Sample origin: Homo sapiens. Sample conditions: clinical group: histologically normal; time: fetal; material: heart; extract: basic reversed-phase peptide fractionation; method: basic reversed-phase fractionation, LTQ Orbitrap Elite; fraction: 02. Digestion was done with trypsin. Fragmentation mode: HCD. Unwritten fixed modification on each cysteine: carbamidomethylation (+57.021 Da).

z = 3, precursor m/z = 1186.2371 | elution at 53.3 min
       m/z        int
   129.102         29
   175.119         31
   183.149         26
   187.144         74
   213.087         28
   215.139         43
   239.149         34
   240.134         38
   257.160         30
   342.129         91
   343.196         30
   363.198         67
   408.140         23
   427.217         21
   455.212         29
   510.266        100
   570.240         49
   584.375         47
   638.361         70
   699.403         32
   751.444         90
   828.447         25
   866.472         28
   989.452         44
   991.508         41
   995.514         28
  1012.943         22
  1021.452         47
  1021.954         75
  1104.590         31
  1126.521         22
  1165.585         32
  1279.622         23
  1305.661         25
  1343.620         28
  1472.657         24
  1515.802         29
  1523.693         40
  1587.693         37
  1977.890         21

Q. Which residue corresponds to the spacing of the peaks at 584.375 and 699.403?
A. They sit 115.028 apart, and that matches aspartate (D) (residue mass 115.027).

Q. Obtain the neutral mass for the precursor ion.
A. From (m/z − 1.00728) × 3 we get 3555.689 Da.

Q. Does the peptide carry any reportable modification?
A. Yes, modified as follows: oxidation on M22.

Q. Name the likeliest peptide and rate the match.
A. TLQKLDEYLNSPLPDEIDENSM[Oxidation]EDIKFSTR
Confidence: 0.99

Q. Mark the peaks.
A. 175.119 (y1); 187.144 (a2); 213.087 (internal PD); 215.139 (b2); 257.160 (internal QK); 342.129 (internal PDE); 343.196 (b3); 363.198 (y3); 408.140 (internal DEY); 455.212 (internal LPDE); 510.266 (y4); 570.240 (internal PDEID); 584.375 (b5); 638.361 (y5); 699.403 (b6); 751.444 (y6); 828.447 (b7); 866.472 (y7); 989.452 (y17-64^2); 991.508 (b8); 995.514 (y8); 1012.943 (y17-17^2); 1021.452 (y17^2); 1021.954 (y17^2 13C); 1104.590 (b9); 1126.521 (y19^2); 1165.585 (y10-64); 1279.622 (y11-64); 1305.661 (b11); 1343.620 (y11); 1472.657 (y12); 1515.802 (b13); 1523.693 (y13-64); 1587.693 (y13); 1977.890 (y17-64)

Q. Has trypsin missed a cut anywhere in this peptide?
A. 2, on the C-terminal side of K4 and K26.

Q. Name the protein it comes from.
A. Chloride intracellular channel protein 4 (CLIC4, Q9Y696), residues 147 to 176.

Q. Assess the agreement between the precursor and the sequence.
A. m/z calculated: 1186.2382. Resulting error: -0.9 ppm.

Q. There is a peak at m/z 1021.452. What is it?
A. The peak at m/z 1021.452 is assigned to y17^2, which represents the last 17 residues (PDEIDENSMEDIKFSTR), charge 2+.